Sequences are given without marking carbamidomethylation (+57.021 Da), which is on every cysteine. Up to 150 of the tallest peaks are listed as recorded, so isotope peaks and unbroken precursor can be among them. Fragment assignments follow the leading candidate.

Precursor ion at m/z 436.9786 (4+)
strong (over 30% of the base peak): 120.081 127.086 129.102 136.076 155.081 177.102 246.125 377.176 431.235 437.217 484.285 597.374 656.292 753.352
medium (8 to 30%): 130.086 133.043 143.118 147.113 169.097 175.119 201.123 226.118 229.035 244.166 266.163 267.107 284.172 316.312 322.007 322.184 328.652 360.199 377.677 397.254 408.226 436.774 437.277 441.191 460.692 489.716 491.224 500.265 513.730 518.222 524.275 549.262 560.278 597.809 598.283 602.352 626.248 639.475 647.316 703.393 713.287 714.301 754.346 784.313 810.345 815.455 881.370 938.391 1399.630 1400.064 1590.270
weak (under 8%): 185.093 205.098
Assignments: 147.113 (y1 +K), 284.172 (y2 +H), 397.254 (y3 +L), 484.285 (y4 +S), 597.374 (y5 +L), 155.081 (b2 +GP), 226.118 (b3 +A), 938.391 (b11), 518.222 (b12²⁺ +P), 129.102 (y1-H2O), 130.086 (y1-NH3), 266.163 (y2-H2O), 460.692 (b11-H2O²⁺), 127.086 (a2)
First choice: GPASGSTHGGEPLLSLHK
Confidence: very strong
Competing matches: none
PTMs: none; Formula: C75H121N23O25; Error: -2.9 ppm; Backbone bonds with an ion: 9 of 17; Source protein: Spectrin beta chain, non-erythrocytic 4 (SPTBN4, Q9H254); Location: 2462-2479; Precursor neutral mass: 1743.885 Da; Residues the ladder does not order: G1-P2, S4-E11

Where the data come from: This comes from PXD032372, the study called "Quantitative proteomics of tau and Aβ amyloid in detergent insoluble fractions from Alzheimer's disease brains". Sample organism: Homo sapiens. Conditions of this sample: material: frontal cortex; clinical group: Alzheimer's disease. Protease used: trypsin. Fragmentation by HCD; spectra measured on Orbitrap Eclipse.